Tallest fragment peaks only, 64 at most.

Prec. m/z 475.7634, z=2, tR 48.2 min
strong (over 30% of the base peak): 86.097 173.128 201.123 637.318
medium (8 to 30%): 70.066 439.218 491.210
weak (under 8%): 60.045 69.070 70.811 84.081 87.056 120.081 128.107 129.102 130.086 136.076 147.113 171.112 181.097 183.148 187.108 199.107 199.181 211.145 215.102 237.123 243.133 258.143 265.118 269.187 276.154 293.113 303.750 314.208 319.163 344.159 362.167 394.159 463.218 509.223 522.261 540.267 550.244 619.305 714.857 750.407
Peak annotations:
a1: 60.045
imm(P): 70.066
imm(K-NH3): 84.081
imm(L/I): 86.097
y1-H2O: 129.102
y1-NH3: 130.086
imm(Y): 136.076
y1: 147.113
int PT-CO: 171.112
a2: 173.128
int PT-H2O: 181.097
int IP-CO: 183.148
int PT: 199.107
b2: 201.123
int IP: 211.145
int TY-CO: 237.123
y2-H2O: 258.143
int TY: 265.118
y2: 276.154
int YE: 293.113
b3: 314.208
y5²⁺: 319.163
int TYE: 394.159
y3: 439.218
int PTYE: 491.210
y4-H2O: 522.261
y4: 540.267
y5-H2O: 619.305
y5: 637.318
y6: 750.407
Matches:
1. SLIPTYEK, probability 99%
Elemental formula: C44H71N9O14
Theoretical neutral mass: 949.5120 Da
Precursor mass error: +0.2 ppm
Intensity explained: 87%
Bond coverage: 6 of 7
From protein: Capsular polysaccharide biosynthesis protein YveK (YveK) (R53137_KAKDMLNK_00472, A0ABM9MQW3)
Position in protein: 70-77
Species: Fructobacillus tropaeoli
Measured neutral mass: 949.512 Da

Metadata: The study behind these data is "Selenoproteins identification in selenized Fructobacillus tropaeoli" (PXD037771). Organism: Fructobacillus tropaeoli. Recorded for this sample: strain: CRL 2034; material: cell-free extract; medium: MRSf; time: 24 h growth; extract: size-exclusion chromatography selenium peak fraction, trypsin digest. The digesting enzyme was trypsin. Tandem mass spectra were obtained on Q Exactive HF by means of HCD fragmentation.